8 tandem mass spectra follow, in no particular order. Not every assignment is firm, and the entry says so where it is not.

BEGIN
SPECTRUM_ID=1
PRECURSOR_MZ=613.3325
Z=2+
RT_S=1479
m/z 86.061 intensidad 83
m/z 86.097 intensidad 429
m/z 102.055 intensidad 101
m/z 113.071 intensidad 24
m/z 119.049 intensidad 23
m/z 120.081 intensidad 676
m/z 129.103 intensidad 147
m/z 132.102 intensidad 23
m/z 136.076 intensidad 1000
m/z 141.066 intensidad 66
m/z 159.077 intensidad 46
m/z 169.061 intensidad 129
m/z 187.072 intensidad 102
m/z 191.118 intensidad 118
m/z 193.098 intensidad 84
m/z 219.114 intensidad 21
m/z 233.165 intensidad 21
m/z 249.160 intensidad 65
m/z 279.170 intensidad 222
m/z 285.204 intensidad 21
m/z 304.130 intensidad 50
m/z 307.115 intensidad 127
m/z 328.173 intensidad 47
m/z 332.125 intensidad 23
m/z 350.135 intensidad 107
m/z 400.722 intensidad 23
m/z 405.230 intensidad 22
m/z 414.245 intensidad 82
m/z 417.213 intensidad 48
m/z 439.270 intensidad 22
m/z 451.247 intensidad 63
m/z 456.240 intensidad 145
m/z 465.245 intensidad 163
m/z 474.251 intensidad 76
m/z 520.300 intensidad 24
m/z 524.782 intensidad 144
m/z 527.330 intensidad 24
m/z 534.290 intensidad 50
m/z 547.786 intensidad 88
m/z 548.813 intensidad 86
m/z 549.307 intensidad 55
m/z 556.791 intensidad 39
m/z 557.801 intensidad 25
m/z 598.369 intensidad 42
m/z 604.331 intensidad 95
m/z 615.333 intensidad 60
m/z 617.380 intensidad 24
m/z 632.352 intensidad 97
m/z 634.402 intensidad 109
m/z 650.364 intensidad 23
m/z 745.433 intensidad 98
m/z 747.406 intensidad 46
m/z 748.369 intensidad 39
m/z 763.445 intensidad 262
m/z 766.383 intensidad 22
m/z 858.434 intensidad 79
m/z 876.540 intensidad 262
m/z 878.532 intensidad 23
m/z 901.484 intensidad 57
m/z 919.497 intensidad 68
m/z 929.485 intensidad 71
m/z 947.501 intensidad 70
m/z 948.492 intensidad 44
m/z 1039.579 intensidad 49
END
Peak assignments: 86.10: imm(L/I) | 102.06: a1 | 120.08: imm(F) | 132.10: y1 | 136.08: imm(Y) | 159.08: a2 | 169.06: b2-H2O | 187.07: b2 | 191.12: internal AF-CO | 219.11: internal AF | 279.17: y2 | 285.20: internal RK | 332.13: b3-H2O | 350.14: b3 | 414.25: internal ERK | 465.25: b8-H2O++ | 474.25: b8++ | 520.30: y8++ | 527.33: internal IERK | 547.79: b9++ | 548.81: y9++ | 604.33: precursor-H2O++ | 617.38: y5-NH3 | 634.40: y5 | 745.43: y6-H2O | 748.37: b6 | 763.45: y6 | 876.54: y7 | 919.50: a8 | 929.49: b8-H2O | 947.50: b8
Proposed peptide: EGYIERKAFL
Estimated confidence: near certain
Theoretical neutral mass: 1224.6503 Da; Error: +0.1 ppm; Bonds covered: 8 of 9; Organism: Homo sapiens

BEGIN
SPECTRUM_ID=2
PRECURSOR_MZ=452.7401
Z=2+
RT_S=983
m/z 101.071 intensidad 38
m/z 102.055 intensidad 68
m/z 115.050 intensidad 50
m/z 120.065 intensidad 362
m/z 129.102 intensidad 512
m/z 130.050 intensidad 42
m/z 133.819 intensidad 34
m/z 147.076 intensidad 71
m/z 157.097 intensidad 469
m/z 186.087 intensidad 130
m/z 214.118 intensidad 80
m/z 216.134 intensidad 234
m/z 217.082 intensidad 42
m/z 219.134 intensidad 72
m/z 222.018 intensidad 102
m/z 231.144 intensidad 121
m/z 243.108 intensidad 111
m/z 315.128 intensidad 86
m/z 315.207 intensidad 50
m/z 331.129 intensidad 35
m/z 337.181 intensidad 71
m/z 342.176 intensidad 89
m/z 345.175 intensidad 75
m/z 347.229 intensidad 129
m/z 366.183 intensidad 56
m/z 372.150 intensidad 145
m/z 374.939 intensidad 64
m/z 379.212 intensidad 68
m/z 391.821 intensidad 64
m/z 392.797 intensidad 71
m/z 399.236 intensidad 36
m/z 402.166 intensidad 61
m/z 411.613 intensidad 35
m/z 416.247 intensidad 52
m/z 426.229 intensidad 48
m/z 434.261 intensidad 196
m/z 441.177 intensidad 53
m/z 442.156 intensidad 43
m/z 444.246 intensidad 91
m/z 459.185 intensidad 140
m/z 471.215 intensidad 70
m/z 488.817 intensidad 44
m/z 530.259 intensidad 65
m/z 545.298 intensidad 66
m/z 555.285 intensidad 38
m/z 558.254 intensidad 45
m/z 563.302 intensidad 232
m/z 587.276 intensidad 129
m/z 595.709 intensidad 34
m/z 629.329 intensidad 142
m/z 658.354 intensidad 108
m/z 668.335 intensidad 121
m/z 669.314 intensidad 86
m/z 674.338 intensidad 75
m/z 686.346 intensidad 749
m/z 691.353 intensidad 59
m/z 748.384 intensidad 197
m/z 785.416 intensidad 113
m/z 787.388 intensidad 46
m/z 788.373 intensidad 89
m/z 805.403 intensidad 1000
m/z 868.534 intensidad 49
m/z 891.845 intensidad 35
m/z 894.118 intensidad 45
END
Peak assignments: 101.07: imm(Q) | 102.06: y1-H2O | 115.05: internal GG | 120.07: y1 | 129.10: a2 | 157.10: b2 | 186.09: internal GQ | 214.12: b3 | 216.13: internal SK | 217.08: internal ES | 219.13: y2 | 243.11: internal GGQ | 315.13: internal GQE | 337.18: y6-H2O++ | 342.18: b4 | 345.18: internal ESK | 347.23: y3 | 366.18: y7-NH3++ | 372.15: internal GGQE | 416.25: y4-H2O | 434.26: y4 | 444.25: internal ESKV | 471.22: b5 | 530.26: a6 | 545.30: y5-H2O | 558.25: b6 | 563.30: y5 | 658.35: a7 | 668.34: b7-H2O | 669.31: b7-NH3 | 674.34: y6-NH3 | 686.35: b7 | 748.38: y7 | 785.42: b8 | 787.39: y8-H2O | 788.37: y8-NH3 | 805.40: y8
Proposed peptide: VGGQESKVT
Estimated confidence: near certain
Theoretical neutral mass: 903.4662 Da; Error: -0.6 ppm; Bonds covered: 8 of 8; Organism: Homo sapiens

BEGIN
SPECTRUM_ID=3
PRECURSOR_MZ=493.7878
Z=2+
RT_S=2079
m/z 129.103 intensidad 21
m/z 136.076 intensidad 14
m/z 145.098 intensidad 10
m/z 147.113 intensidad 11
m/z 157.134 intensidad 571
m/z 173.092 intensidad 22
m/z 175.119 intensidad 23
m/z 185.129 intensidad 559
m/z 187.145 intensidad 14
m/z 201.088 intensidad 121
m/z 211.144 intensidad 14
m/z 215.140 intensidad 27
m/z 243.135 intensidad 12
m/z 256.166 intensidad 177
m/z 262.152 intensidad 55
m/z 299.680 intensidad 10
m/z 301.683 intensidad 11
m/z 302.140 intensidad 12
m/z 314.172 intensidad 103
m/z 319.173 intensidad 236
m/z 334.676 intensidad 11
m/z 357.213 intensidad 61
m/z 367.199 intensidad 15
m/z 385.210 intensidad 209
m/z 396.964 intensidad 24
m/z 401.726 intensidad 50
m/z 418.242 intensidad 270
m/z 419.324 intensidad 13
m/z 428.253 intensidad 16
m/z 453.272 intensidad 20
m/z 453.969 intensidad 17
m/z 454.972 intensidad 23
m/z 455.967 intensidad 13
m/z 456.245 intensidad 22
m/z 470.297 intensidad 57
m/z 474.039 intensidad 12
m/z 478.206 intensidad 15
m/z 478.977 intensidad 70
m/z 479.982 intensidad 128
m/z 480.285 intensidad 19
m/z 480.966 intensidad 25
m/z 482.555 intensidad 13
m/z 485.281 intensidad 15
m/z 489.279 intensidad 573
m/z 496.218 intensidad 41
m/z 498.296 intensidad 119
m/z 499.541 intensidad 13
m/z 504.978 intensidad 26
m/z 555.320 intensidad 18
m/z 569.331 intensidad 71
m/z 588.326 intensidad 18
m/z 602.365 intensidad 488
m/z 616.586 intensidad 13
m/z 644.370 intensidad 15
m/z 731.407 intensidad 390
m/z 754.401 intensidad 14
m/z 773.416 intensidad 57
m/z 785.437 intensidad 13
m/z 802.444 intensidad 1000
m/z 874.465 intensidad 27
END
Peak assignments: 157.13: a2 | 173.09: internal AE-CO | 175.12: y1 | 185.13: b2 | 201.09: internal AE | 215.14: internal EL-CO | 243.14: internal EL | 256.17: b3 | 262.15: y2 | 301.68: y6++ | 314.17: internal LAE | 319.17: y3 | 357.21: a4 | 367.20: b4-H2O | 385.21: b4 | 401.73: y8++ | 418.24: y4 | 470.30: a5 | 480.29: b5-H2O | 489.28: y5 | 498.30: b5 | 569.33: b6 | 602.37: y6 | 731.41: y7 | 802.44: y8
Proposed peptide: ALAELAVGSR
Estimated confidence: near certain
Theoretical neutral mass: 985.5556 Da; Error: +5.5 ppm; Bonds covered: 8 of 9; Organism: Homo sapiens

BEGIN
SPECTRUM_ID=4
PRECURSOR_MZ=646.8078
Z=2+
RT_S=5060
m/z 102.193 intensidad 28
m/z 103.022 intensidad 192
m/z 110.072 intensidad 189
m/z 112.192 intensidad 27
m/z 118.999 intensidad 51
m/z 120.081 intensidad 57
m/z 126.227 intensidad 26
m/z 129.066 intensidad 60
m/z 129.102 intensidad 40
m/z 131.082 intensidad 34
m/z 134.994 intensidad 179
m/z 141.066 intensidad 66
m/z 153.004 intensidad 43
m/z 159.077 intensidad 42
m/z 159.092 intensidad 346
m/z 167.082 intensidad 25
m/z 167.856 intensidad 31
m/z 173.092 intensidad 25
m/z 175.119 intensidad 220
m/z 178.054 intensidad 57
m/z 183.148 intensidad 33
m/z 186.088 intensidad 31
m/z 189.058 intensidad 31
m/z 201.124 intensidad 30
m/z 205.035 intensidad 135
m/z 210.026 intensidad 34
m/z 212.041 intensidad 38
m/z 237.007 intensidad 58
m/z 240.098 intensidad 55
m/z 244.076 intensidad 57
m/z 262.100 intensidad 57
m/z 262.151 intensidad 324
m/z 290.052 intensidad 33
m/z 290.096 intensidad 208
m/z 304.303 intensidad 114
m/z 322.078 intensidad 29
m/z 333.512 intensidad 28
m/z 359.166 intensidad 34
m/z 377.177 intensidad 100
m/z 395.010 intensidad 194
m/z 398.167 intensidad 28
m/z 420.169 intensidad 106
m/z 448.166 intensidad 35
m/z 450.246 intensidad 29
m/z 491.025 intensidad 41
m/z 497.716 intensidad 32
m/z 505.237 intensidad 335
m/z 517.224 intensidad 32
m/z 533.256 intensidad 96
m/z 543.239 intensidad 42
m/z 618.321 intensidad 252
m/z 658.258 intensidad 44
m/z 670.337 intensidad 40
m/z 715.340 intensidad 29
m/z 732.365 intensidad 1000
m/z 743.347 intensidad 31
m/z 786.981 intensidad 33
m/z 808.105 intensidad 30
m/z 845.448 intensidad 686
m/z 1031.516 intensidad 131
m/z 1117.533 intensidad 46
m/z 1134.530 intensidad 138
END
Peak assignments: 159.09: imm(W) | 175.12: y1 | 244.08: b2-H2O | 262.15: y2 | 359.17: y3-H2O | 377.18: y3 | 420.17: a3 | 448.17: b3 | 505.24: y4 | 543.24: b4-H2O | 618.32: y5 | 715.34: y6-NH3 | 732.37: y6 | 845.45: y7
Proposed peptide: TC(+57.02)WLNIQDSR
Estimated confidence: near certain
Theoretical neutral mass: 1291.5979 Da; Error: +2.4 ppm; Bonds covered: 7 of 9; Organism: Homo sapiens

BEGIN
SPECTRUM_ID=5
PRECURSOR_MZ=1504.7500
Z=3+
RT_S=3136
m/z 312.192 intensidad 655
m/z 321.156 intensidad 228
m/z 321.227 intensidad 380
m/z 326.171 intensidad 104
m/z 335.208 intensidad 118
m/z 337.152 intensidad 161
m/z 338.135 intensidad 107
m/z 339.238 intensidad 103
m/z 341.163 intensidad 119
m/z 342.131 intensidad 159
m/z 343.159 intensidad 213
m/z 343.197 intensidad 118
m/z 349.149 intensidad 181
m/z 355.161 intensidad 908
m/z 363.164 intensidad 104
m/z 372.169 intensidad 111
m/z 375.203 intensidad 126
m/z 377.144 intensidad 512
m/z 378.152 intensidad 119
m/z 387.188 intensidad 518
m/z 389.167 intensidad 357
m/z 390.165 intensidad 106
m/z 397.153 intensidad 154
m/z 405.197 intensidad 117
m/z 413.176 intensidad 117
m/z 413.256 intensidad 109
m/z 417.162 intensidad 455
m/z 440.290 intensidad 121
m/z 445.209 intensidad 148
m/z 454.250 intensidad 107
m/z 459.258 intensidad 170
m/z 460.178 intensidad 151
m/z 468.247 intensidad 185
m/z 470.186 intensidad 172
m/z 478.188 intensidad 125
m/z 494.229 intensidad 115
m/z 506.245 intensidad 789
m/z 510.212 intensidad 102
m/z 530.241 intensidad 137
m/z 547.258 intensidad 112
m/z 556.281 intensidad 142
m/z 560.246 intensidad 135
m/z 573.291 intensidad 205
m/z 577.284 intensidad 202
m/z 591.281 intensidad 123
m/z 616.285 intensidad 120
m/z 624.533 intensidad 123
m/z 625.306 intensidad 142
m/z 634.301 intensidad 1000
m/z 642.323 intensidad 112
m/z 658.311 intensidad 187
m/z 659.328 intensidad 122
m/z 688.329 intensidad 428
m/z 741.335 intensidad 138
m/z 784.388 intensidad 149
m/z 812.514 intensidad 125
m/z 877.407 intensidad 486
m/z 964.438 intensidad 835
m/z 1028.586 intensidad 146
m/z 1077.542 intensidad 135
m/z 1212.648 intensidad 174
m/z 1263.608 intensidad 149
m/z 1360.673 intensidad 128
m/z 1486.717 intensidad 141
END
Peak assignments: 312.19: internal PLT | 337.15: internal QPE-H2O | 339.24: internal KPL | 343.16: internal NDL | 355.16: internal QPE | 363.16: internal TFN | 372.17: internal GWGA | 377.14: internal FND | 387.19: y3-H2O | 405.20: y3 | 417.16: internal PGMM | 440.29: internal KPLT | 459.26: internal PLTF | 468.25: internal LQPE | 506.25: y4 | 560.25: y5-NH3 | 577.28: y5 | 616.29: y6-H2O | 634.30: y6 | 658.31: internal PGMMLQ | 688.33: internal PLTFND | 877.41: y8 | 964.44: y9 | 1077.54: y10 | 1263.61: y11
Proposed peptide: QKPLTFNDLVKPVC(+57.02)LPNPGMMLQPEQLC(+57.02)WISGWGATEEK
Estimated confidence: toss-up

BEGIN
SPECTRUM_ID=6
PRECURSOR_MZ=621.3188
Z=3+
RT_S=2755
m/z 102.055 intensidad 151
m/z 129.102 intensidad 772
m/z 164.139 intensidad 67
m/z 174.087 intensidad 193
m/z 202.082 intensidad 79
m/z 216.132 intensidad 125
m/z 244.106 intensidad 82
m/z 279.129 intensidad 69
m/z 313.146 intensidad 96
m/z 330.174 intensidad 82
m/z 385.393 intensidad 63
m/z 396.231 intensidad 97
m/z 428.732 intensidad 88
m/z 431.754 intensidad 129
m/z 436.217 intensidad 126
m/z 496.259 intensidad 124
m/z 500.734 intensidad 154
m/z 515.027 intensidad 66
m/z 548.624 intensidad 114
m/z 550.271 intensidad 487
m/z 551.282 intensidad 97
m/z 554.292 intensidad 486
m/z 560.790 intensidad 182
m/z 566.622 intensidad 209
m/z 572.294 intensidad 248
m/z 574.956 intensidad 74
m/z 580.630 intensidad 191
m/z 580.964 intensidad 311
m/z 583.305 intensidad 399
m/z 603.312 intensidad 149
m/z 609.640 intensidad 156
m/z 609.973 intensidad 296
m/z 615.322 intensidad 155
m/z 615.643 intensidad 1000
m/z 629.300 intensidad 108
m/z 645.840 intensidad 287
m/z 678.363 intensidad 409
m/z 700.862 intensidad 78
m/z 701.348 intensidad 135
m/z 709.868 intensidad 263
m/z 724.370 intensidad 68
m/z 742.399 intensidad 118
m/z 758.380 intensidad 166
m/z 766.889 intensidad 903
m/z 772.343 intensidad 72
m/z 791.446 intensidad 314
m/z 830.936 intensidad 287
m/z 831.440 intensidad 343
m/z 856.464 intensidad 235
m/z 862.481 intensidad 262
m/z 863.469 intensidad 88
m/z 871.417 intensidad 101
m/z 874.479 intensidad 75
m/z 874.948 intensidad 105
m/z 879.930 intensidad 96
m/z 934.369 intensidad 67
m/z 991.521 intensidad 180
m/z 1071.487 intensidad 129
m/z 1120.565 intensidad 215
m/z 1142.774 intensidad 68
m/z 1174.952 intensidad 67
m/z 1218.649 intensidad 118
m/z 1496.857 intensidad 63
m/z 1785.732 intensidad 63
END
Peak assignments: 102.06: imm(E) | 174.09: a2 | 202.08: b2 | 216.13: internal SK | 313.15: b3-NH3 | 330.17: b3 | 396.23: y6++ | 431.75: y7++ | 436.22: b8++ | 496.26: y8++ | 500.73: b9++ | 550.27: y4 | 554.29: y14+++ | 560.79: y9++ | 583.31: y15+++ | 615.32: precursor-H2O+++ | 615.64: precursor-NH3+++ | 629.30: b6 | 645.84: y11++ | 678.36: y5 | 700.86: y12-H2O++ | 701.35: y12-NH3++ | 709.87: y12++ | 724.37: b7-H2O | 758.38: y13-NH3++ | 766.89: y13++ | 791.45: y6 | 830.94: y14++ | 831.44: y14++ M+1 | 862.48: y7 | 871.42: b8 | 991.52: y8 | 1071.49: b10 | 1120.57: y9
Proposed peptide: NSKNQGIEEALKNRNF
Estimated confidence: near certain
Theoretical neutral mass: 1860.9442 Da; Error: -5.2 ppm; Bonds covered: 12 of 15; Organism: Homo sapiens

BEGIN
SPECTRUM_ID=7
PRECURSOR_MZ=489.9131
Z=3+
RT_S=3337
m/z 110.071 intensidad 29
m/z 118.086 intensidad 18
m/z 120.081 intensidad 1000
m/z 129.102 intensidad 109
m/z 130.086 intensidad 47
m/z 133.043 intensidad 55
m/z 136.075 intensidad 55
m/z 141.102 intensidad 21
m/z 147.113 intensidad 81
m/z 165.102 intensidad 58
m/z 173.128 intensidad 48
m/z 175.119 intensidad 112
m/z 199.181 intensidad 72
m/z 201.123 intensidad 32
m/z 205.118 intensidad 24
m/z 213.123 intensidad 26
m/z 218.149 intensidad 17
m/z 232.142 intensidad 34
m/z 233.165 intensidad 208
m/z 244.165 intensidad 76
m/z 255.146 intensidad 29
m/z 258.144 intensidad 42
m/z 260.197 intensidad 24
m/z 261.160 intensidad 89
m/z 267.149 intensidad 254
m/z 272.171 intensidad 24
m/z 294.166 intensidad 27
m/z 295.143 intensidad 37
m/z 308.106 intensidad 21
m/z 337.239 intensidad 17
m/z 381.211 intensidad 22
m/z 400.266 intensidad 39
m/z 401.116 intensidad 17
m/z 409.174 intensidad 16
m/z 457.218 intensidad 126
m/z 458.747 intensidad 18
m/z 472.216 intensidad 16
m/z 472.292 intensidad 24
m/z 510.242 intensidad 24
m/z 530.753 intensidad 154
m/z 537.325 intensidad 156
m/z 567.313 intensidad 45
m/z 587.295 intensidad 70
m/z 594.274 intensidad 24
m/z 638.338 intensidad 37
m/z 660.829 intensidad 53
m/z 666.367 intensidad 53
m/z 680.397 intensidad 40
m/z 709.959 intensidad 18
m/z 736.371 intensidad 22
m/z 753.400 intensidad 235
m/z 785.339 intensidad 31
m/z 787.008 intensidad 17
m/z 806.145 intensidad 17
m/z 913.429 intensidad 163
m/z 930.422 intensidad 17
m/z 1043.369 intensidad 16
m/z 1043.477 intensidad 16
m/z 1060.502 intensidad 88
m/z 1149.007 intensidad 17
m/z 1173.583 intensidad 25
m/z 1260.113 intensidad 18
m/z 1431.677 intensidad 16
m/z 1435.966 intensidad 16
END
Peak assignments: 110.07: imm(H) | 120.08: imm(F) | 129.10: y1-H2O | 130.09: y1-NH3 | 133.04: imm(C(cam)) | 147.11: y1 | 233.17: internal FL-CO | 244.17: y2 | 261.16: internal FL | 267.15: a2 | 294.17: internal HR | 295.14: b2 | 308.11: internal FC(+57.02) | 400.27: y3 | 457.22: y7++ | 510.24: internal SEHR | 530.75: y8++ | 537.33: y4 | 587.30: y9++ | 660.83: y10++ | 666.37: y5 | 736.37: y6-NH3 | 753.40: y6 | 913.43: y7 | 1043.48: y8-NH3 | 1060.50: y8 | 1173.58: y9
Proposed peptide: FFLFC(+57.02)SEHRPK
Estimated confidence: near certain
Theoretical neutral mass: 1466.7129 Da; Error: +3.1 ppm; Bonds covered: 10 of 10; Organism: Homo sapiens

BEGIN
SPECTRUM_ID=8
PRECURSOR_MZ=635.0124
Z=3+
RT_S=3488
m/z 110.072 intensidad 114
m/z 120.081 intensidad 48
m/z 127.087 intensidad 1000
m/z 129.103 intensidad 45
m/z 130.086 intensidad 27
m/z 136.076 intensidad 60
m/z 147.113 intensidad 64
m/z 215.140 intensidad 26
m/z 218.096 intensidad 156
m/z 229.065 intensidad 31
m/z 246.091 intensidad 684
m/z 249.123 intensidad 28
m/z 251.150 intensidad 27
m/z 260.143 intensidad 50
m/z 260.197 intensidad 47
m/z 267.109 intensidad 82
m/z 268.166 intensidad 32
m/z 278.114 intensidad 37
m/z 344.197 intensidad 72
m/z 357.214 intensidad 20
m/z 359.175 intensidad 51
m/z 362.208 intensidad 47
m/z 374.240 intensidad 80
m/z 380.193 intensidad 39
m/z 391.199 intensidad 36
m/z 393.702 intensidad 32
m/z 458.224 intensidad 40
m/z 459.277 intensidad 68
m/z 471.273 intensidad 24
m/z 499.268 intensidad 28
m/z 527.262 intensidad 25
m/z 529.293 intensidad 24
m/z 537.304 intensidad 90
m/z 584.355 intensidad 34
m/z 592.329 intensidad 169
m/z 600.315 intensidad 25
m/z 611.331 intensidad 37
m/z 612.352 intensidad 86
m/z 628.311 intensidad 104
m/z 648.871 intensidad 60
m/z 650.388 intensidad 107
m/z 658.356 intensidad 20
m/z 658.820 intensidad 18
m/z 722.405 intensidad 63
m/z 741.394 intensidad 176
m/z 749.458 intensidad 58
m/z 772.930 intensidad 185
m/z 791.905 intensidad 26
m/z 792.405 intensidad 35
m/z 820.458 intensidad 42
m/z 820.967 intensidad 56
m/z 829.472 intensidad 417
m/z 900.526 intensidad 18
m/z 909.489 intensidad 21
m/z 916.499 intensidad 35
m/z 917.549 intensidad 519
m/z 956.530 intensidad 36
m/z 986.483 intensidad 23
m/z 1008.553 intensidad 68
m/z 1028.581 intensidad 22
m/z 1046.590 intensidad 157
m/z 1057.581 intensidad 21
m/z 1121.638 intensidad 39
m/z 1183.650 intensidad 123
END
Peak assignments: 110.07: imm(H) | 120.08: imm(F) | 129.10: y1-H2O | 130.09: y1-NH3 | 136.08: imm(Y) | 147.11: y1 | 215.14: internal LT | 218.10: a2 | 246.09: b2 | 249.12: internal TF | 251.15: internal LH | 260.20: y2 | 267.11: internal HE | 268.17: internal PAV | 278.11: internal YN | 344.20: internal LTF-H2O | 357.21: y3-NH3 | 359.18: b3 | 362.21: internal LTF | 374.24: y3 | 380.19: internal LHE | 391.20: internal LYN | 459.28: y8++ | 499.27: internal TFLH | 527.26: internal FLHE | 537.30: y4 | 592.33: y10++ | 648.87: y11++ | 650.39: y5 | 658.36: internal PAVLYN | 722.41: y12++ | 749.46: y6 | 772.93: y13++ | 820.46: y14-H2O++ | 820.97: y14-H2O++ M+1 | 829.47: y14++ | 900.53: y8-NH3 | 917.55: y8 | 986.48: b8 | 1028.58: y9-H2O | 1046.59: y9 | 1183.65: y10
Proposed peptide: (+43.01)-AMLTFLHEPAVLYNLK
Estimated confidence: near certain
Theoretical neutral mass: 1902.0073 Da; Error: +4.2 ppm; Bonds covered: 13 of 15; Organism: Homo sapiens

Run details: Material from Homo sapiens was analysed. Ions fragmented via HCD.